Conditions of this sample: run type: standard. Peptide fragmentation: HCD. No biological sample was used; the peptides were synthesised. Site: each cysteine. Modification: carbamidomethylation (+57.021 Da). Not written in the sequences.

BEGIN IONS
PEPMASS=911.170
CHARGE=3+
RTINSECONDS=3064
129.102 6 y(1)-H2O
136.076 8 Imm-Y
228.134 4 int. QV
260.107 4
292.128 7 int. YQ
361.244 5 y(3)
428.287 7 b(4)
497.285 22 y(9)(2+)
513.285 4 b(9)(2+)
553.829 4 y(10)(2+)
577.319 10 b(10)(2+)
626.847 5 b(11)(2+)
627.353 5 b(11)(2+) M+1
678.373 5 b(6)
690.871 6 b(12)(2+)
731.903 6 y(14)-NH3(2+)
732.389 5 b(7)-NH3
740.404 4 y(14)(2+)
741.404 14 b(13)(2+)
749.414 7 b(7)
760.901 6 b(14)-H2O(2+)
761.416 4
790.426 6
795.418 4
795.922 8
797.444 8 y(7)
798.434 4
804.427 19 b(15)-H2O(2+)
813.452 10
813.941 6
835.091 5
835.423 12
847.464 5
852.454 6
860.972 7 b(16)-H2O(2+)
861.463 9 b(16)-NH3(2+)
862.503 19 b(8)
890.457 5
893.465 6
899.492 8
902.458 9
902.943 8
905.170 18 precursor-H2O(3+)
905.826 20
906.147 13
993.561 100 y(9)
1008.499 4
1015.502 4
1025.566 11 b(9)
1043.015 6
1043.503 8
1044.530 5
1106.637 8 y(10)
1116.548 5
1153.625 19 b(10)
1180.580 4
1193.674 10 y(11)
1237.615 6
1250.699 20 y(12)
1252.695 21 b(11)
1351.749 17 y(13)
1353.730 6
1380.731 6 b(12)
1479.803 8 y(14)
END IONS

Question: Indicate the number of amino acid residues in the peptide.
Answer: Number of residues: 25.

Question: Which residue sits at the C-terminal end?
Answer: Lysine (K).

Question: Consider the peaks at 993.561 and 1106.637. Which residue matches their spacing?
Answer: Spacing 113.076 -> leucine or isoleucine (L/I), residue mass 113.084.

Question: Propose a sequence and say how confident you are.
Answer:
1. KSVISYALYQVQTGSLPVYSSVLTK, probability 99%

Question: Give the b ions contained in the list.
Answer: b4, b6, b7, b8, b9, b10, b11, b12 and b13.

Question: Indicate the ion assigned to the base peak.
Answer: m/z 993.561: y(9), the last 9 residues (PVYSSVLTK), charge 1+.

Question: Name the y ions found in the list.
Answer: y3, y7, y9, y10, y11, y12, y13 and y14.